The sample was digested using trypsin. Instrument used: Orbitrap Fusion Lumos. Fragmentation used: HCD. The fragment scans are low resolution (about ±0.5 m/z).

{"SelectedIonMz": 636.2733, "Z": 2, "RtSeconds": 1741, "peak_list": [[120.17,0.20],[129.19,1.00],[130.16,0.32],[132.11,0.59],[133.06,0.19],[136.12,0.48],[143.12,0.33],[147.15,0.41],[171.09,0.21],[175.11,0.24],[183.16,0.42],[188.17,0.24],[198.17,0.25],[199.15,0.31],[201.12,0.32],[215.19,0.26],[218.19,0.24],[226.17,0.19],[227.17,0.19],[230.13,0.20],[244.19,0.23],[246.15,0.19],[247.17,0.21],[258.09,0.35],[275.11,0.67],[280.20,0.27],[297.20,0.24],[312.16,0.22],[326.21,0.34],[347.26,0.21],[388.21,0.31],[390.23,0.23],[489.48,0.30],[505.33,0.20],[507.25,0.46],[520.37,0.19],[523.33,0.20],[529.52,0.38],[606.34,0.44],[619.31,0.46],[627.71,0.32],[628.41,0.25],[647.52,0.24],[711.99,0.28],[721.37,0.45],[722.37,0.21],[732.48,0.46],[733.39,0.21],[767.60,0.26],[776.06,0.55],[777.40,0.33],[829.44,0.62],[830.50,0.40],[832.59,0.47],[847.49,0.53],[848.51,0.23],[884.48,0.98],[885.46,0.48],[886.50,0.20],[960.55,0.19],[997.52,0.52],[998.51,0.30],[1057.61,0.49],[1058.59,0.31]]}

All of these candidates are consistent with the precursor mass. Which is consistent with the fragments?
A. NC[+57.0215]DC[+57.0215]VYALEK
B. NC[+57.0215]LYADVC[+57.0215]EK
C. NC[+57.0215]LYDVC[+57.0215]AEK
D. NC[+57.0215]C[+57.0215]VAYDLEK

NC[+57.0215]LYDVC[+57.0215]AEK, candidate C. Matched fragment ions of the b and y series: 6 for A, 6 for B, 9 for C and 3 for D.

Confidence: confident, 98%
Labelled peaks: 129.19 is y1-H2O, 136.12 is immonium Y, 147.15 is y1, 247.17 is a2, 258.09 is b2-NH3, 275.11 is b2, 347.26 is y3, 388.21 is b3, 507.25 is y4, 523.33 is a4, 606.34 is y5, 721.37 is y6, 722.37 is y6 iso1, 884.48 is y7, 885.46 is y7 iso1, 997.52 is y8, 998.51 is y8 iso1